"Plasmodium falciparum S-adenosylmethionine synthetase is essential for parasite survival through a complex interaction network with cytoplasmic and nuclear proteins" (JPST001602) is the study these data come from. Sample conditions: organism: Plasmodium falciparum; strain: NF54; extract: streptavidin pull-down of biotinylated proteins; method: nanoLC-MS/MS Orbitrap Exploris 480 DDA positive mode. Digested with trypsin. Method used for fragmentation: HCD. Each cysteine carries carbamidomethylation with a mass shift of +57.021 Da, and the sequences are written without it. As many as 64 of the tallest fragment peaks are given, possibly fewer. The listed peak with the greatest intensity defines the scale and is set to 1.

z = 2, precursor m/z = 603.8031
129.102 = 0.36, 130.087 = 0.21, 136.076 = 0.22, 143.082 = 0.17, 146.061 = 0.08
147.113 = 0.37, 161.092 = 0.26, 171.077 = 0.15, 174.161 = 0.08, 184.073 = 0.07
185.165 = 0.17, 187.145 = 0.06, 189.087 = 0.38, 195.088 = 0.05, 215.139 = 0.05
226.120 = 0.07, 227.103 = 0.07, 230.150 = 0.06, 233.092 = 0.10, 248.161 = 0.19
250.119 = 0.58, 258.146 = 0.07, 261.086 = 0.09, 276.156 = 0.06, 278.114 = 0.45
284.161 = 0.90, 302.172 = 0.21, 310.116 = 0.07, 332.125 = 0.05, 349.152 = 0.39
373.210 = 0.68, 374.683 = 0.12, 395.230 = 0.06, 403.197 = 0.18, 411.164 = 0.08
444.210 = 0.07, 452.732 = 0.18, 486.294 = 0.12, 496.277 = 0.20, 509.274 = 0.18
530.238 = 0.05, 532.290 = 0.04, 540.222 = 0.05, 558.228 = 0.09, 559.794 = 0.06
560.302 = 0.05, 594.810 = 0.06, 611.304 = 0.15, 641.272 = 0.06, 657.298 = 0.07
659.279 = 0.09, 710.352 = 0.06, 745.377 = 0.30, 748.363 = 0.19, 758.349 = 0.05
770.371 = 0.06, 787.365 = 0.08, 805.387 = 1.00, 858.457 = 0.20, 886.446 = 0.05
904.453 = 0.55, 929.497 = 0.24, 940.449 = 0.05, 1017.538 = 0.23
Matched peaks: {"y1 +K": 147.11, "y2 +E": 276.16, "y3 +P": 373.21, "y4 +I": 486.29, "y7 +GSD": 745.38, "y8 +I": 858.46, "y9 +A": 929.50, "b2 +NY": 278.11, "b3 +A": 349.15, "y1-H2O": 129.10, "y1-NH3": 130.09, "y2-H2O": 258.15, "b2-NH3": 261.09, "b3-NH3": 332.13, "a2": 250.12, "immonium Y": 136.08}
Leading candidate: NYAIGSDIPEK (confidence 0.50); or NYALGSDIPEK (confidence 0.50)
The sequence fits with Ile and with Leu.
Measured neutral mass: 1205.592 Da
Likely interfering peptide: STLVGHDTFTK, charge 2, m/z 603.31; its peaks: b2 189.09, y2 248.16, b3 302.17, y3 395.23, y4 496.28, y5 611.30, b7 710.35, y6 748.36, y7 805.39, y8 904.45, y9 1017.54